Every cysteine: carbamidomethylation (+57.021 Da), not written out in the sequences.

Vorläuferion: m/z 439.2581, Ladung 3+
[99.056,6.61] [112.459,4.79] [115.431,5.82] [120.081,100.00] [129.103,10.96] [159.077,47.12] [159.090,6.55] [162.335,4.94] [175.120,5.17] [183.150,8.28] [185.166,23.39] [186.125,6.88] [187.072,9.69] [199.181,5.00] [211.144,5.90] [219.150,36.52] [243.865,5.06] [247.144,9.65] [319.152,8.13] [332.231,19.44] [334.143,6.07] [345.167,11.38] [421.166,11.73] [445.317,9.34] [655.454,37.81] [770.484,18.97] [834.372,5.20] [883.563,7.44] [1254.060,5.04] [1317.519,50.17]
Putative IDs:
1) DAFVIDPLIGKK - 99%
Modifications: none; Precursor error: -1.7 ppm; Precursor neutral mass: 1314.752 Da; Residues whose order the peaks leave open: D1-A2, P7-L8, G10-K12
What each peak is: {"F immonium": 120.081, "a2": 159.077, "y6": 655.454, "internal FV-CO": 219.150, "y3": 332.231, "y7": 770.484, "y1-H2O": 129.103, "b2": 187.072, "internal FV": 247.144, "y4": 445.317, "internal PL-CO": 183.150, "y8": 883.563, "internal GK": 186.125, "b3": 334.143, "internal PL": 211.144}

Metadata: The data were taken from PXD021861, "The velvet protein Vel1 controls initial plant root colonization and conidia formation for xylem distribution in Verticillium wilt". Sample from Verticillium dahliae JR2. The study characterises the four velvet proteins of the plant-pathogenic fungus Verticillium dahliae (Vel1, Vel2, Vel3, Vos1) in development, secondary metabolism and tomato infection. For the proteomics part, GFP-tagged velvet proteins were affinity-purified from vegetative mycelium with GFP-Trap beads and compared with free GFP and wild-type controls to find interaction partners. Sample conditions: strain: JR2; material: mycelium; medium: potato dextrose medium; time: 72 h growth; extract: GFP-Trap affinity pull-down. The digestion used trypsin. Spectra were acquired on Q Exactive HF. The software merged each recognised isotope cluster into one peak at charge 1.